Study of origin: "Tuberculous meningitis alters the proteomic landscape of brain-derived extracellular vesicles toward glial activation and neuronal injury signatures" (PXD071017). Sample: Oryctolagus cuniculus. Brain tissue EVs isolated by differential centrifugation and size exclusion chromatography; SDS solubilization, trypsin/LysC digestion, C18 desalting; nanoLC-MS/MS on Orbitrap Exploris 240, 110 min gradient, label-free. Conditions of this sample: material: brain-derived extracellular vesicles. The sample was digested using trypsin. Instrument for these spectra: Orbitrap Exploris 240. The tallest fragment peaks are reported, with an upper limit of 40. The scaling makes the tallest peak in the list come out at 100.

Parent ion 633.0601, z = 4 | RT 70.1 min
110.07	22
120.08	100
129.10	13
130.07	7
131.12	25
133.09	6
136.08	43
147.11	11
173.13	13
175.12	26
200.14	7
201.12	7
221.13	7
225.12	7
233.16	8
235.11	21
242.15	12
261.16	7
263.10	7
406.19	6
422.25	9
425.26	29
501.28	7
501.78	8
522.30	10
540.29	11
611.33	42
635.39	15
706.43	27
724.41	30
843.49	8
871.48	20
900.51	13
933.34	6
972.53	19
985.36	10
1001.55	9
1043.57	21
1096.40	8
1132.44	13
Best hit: LQEGYDHGYYFIATFIADHIR
Estimated probability: 0.90
Elemental formula: C119H165N29O33
Calculated monoisotopic mass: 2528.2125 Da
Intensity explained: 59%
Bond coverage: 9 of 20
Neutral mass: 2528.211 Da
Identified fragments:
- H immonium, 110.07
- F immonium, 120.08
- Y immonium, 136.08
- y1, 175.12
- b2-17, 225.12
- int. FI-28, 233.16
- b2, 242.15
- int. FI, 261.16
- y3, 425.26
- y4, 540.29
- y5, 611.33
- y6, 724.41
- y7, 871.48
- y8, 972.53
- y9, 1043.57